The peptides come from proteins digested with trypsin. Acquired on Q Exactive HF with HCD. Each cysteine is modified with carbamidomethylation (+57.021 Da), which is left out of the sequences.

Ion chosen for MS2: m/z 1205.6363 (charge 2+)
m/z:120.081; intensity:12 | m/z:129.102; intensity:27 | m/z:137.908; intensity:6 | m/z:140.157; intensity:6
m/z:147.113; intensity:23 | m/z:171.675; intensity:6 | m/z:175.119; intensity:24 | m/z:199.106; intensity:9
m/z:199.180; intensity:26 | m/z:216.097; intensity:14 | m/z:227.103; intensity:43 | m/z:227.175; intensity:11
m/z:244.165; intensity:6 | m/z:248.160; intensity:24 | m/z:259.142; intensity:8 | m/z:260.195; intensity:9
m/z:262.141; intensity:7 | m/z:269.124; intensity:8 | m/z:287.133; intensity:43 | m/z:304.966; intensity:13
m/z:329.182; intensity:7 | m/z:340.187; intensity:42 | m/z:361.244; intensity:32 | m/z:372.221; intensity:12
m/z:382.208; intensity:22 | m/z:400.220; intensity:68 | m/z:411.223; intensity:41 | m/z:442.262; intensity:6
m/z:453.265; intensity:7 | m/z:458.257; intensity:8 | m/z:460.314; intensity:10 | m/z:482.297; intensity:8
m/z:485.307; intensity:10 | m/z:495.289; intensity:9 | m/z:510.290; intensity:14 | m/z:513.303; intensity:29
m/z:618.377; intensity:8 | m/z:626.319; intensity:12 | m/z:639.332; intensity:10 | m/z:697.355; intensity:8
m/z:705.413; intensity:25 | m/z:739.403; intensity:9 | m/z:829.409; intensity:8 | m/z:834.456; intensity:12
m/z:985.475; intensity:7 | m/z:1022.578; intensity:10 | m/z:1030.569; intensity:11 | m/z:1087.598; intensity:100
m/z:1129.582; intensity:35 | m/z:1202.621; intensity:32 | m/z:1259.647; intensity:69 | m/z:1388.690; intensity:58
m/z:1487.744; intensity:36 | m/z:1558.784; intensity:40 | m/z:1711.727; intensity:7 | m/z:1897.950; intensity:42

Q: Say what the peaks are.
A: 147.11 y1 | 248.16 y2 | 361.24 y3 | 460.31 y4 | 618.38 y6 | 705.41 y7 | 834.46 y8 | 1030.57 y10 | 1087.60 y11 | 1202.62 y12 | 1259.65 y13 | 1388.69 y14 | 1487.74 y15 | 1558.78 y16 | 1897.95 y19 | 227.18 b2 | 442.26 b5 | 513.30 b6 | 739.40 b8 | 1022.58 b11 | 129.10 y1-H2O | 495.29 b6-H2O | 199.18 a2 | 485.31 a6 | 199.11 int. PE-CO | 216.10 int. TGG | 227.10 int. PE | 287.13 int. TGGA | 329.18 int. ITGG | 340.19 int. PEL | 411.22 int. APEL | 510.29 int. PELAV | 639.33 int. PELAVE

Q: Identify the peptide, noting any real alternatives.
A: {"IITGGAPELAVEGN[+0.9840]GPVESSAVLTK": "99%"}

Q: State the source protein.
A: Cleavage stimulation factor subunit 3 (Cstf3, Q99LI7), residues 658 to 682; it is shared, with other genes numbering 1.

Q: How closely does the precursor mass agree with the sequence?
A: With a calculated m/z of 1205.6392, the error comes to -2.4 ppm.